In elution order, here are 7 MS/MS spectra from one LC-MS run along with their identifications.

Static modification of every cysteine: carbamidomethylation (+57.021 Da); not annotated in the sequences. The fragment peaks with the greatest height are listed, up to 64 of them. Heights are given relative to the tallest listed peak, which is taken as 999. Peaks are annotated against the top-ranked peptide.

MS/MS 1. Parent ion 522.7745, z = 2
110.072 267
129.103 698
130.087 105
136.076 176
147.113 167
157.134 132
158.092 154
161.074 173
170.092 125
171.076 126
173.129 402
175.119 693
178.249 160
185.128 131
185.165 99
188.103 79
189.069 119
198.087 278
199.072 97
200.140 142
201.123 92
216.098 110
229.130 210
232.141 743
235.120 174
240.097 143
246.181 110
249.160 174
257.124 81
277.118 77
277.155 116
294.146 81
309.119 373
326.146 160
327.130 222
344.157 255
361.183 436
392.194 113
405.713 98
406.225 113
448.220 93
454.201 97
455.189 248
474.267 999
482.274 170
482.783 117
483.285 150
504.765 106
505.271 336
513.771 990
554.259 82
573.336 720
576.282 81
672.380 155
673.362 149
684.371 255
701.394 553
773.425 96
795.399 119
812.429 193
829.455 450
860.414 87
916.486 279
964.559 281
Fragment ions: y1 = 175.119; y2 = 232.141; y3 = 361.183; y4 = 474.267; y5 = 573.336; y6 = 701.394; y7 = 829.455; y8 = 916.486; b2 = 216.098; b3 = 344.157; b6 = 684.371; y1-NH3 = 158.092; y7-NH3 = 812.429; y7-H2O(2+) = 406.225; b2-H2O = 198.087; b2-NH3 = 199.072; b3-H2O = 326.146; b3-NH3 = 327.130; b4-H2O = 454.201; b4-NH3 = 455.189; b5-NH3 = 554.259; b7-H2O = 795.399; a2 = 188.103; precursor-H2O(2+) = 513.771; QQ-CO internal = 229.130; QQ internal = 257.124
Suggested sequence: QSQQVLEGR - 99%
Calculated monoisotopic mass: 1043.5360 Da; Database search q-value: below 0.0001; Order taken from the database: none

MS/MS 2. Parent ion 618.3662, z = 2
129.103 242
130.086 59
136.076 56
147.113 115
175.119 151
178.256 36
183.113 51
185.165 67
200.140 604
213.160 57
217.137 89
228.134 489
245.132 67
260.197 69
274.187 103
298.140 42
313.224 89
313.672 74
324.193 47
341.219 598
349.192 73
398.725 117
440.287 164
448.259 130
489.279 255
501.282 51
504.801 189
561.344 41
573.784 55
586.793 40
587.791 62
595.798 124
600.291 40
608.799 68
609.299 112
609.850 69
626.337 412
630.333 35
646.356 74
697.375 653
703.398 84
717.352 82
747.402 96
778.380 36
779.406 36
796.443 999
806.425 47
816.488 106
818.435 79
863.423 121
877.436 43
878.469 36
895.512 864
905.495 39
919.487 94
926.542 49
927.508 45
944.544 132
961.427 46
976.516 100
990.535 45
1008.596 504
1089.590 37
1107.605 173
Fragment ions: y1 = 175.119; y5 = 489.279; y6 = 626.337; y6(2+) = 313.672; y7 = 697.375; y7(2+) = 349.192; y8 = 796.443; y8(2+) = 398.725; y9 = 895.512; y9(2+) = 448.259; y10 = 1008.596; y10(2+) = 504.801; y11(2+) = 561.344; b2 = 228.134; b3 = 341.219; b4 = 440.287; b3-NH3 = 324.193; a2 = 200.140; a3 = 313.224; precursor-NH3(2+) = 609.850; LV-CO internal = 185.165; LV internal = 213.160
Suggested sequence: NLLVVAHGGSLR - 99%
Calculated monoisotopic mass: 1234.7146 Da; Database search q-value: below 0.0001; Order taken from the database: G8-L11
Apparently also in the isolation window: KYQINSELLK, charge 2, m/z 618.35; its peaks: y1 = 147.113; y2 = 260.197; y6 = 703.398; y7 = 816.488; b7 = 863.423; y8 = 944.544; b8 = 976.516; b9 = 1089.590; y9 = 1107.605

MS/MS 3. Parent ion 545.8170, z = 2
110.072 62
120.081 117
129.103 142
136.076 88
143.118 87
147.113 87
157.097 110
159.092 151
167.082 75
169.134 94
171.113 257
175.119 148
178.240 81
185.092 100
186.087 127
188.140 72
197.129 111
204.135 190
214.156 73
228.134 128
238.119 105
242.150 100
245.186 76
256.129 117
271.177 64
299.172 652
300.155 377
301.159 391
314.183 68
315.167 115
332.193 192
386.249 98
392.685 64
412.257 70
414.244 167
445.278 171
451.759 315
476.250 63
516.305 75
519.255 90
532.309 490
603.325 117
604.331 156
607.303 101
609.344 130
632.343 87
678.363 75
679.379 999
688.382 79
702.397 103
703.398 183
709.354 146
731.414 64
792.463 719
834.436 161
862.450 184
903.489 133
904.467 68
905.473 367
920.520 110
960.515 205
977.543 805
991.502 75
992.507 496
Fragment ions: y1 = 147.113; y2 = 204.135; y3 = 332.193; y4 = 445.278; y5 = 532.309; y6 = 679.379; y7 = 792.463; y8 = 920.520; y9 = 977.543; b2 = 171.113; b3 = 299.172; b4 = 412.257; y1-H2O = 129.103; y3-H2O = 314.183; y3-NH3 = 315.167; y8-NH3 = 903.489; y8-H2O(2+) = 451.759; y9-NH3 = 960.515; a2 = 143.118; a3 = 271.177; GQ internal = 186.087; QL-CO internal = 214.156; QL internal = 242.150; QLFS internal = 476.250; imm(F) = 120.081
Suggested sequence: IGQLFSLQGK - 99%
Calculated monoisotopic mass: 1089.6182 Da; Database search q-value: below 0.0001; Order taken from the database: none

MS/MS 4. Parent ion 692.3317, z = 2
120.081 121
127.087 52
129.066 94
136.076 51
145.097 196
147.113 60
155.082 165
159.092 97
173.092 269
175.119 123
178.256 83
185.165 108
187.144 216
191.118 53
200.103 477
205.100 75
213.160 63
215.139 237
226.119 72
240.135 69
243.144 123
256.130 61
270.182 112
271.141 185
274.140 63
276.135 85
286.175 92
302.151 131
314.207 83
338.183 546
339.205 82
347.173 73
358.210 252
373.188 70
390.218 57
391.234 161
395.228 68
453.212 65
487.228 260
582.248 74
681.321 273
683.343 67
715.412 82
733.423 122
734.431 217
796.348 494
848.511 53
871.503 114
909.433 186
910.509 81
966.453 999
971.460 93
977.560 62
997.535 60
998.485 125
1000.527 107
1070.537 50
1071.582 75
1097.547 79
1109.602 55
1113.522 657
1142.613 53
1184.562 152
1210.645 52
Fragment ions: y1 = 175.119; y2 = 338.183; y3 = 453.212; y4 = 582.248; y5 = 681.321; y6 = 796.348; y7 = 909.433; y8 = 966.453; y9 = 1113.522; y10 = 1184.562; b2 = 129.066; b3 = 200.103; b4 = 271.141; a4 = 243.144; AFG internal = 276.135; AAFG internal = 347.173; imm(F) = 120.081; imm(Y) = 136.076
Suggested sequence: GAAAFGIDVEDYR - 99%
Calculated monoisotopic mass: 1382.6466 Da; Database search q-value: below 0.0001; Order taken from the database: G1-A2
Apparently also in the isolation window: TALVDTVYEPFK, charge 2, m/z 691.86; its peaks: y1 = 147.113; b2 = 173.092; b3 = 286.175; y3 = 391.234; y5 = 683.343; y8 = 998.485; y9 = 1097.547; y10 = 1210.645

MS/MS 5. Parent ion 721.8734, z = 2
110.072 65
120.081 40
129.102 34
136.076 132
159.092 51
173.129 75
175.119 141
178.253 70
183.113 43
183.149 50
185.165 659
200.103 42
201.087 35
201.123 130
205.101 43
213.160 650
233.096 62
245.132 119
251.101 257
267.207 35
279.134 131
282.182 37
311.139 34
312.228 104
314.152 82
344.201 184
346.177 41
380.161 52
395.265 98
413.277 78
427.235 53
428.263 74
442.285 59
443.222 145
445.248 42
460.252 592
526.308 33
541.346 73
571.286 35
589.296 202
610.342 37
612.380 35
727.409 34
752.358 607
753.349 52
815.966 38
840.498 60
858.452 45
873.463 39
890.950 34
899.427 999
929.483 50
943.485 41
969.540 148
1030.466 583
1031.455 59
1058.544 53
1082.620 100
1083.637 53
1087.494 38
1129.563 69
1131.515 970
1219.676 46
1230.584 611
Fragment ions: y1 = 175.119; y4 = 460.252; y5 = 589.296; y6 = 752.358; y7 = 899.427; y8 = 1030.466; y9 = 1131.515; y10 = 1230.584; b2 = 213.160; b3 = 312.228; b4 = 413.277; y4-NH3 = 443.222; y5-H2O = 571.286; b4-H2O = 395.265; b5-H2O = 526.308; a2 = 185.165; VT-CO internal = 173.129; VT-H2O internal = 183.113; VT internal = 201.123; TM-CO internal = 205.101; TM internal = 233.096; FY internal = 311.139; TMF internal = 380.161; imm(F) = 120.081; imm(Y) = 136.076
Suggested sequence: LVVTMFYEPSTR - 99%
Calculated monoisotopic mass: 1441.7275 Da; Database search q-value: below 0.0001; Species: Moorella thermoacetica; Order taken from the database: L1-V2, P9-T11
Apparently also in the isolation window: DYSQETGYHIEAEVLGPVR, charge 3, m/z 721.68; its peaks: y4 = 428.263; y5 = 541.346; y8 = 840.498; y9 = 969.540; y10 = 1082.620; y11 = 1219.676

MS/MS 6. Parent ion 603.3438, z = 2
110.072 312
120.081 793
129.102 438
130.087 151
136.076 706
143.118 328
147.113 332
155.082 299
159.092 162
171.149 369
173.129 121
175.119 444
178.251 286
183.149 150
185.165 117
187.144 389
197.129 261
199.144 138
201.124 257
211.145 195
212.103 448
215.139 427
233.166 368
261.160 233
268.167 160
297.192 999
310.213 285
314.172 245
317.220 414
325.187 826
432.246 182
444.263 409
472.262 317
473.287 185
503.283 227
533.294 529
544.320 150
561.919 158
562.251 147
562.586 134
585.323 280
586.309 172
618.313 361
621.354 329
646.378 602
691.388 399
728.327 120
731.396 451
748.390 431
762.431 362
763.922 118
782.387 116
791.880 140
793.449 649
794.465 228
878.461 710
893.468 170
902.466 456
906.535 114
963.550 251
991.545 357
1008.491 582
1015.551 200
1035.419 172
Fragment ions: y1 = 147.113; y3 = 317.220; y5 = 503.283; y6 = 618.313; y7 = 731.396; y8 = 878.461; y9 = 991.545; b2 = 215.139; y1-H2O = 129.102; y1-NH3 = 130.087; b2-H2O = 197.129; b3-H2O = 310.213; a2 = 187.144; imm(F) = 120.081
Suggested sequence: LTIFLDGEGIK - 99%
Calculated monoisotopic mass: 1204.6703 Da; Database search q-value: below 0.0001; Order taken from the database: L1-T2, G7-E8, G9-I10

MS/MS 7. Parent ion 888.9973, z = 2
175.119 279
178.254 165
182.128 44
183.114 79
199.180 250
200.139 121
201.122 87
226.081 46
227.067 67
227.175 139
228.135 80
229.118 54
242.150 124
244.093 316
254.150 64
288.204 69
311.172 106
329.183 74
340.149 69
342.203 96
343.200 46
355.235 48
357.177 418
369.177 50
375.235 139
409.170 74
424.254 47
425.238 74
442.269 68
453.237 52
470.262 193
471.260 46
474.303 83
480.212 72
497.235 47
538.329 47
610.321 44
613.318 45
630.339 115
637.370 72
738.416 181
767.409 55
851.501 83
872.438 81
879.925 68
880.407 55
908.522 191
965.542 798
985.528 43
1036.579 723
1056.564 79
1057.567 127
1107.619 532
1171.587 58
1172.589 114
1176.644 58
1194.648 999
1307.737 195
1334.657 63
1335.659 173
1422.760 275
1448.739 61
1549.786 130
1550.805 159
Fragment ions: y1 = 175.119; y2 = 288.204; y3 = 375.235; y4 = 474.303; y5 = 637.370; y6 = 738.416; y7 = 851.501; y8 = 908.522; y9 = 965.542; y10 = 1036.579; y11 = 1107.619; y12 = 1194.648; y13 = 1307.737; y14 = 1422.760; b2 = 227.175; b3 = 355.235; b4 = 470.262; y12-H2O = 1176.644; b4-NH3 = 453.237; a2 = 199.180; a4 = 442.269; LS-H2O internal = 183.114; LS internal = 201.122; GGI internal = 228.135; DL internal = 229.118; LQ internal = 242.150; QD internal = 244.093; GGIT internal = 329.183; LSAA internal = 343.200; LQD internal = 357.177
Suggested sequence: ILQDLSAAGGITYVSLR - 99%
Calculated monoisotopic mass: 1775.9781 Da; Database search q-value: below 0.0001; Order taken from the database: none

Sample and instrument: The sample analysed here came from Moorella thermoacetica ATCC 39073. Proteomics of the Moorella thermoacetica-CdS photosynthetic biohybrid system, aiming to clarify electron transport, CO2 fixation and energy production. Sample conditions: strain: ATCC 39073. enzyme=trypsin. The fragmentation method was HCD, and the measurements were made on Orbitrap Fusion Lumos.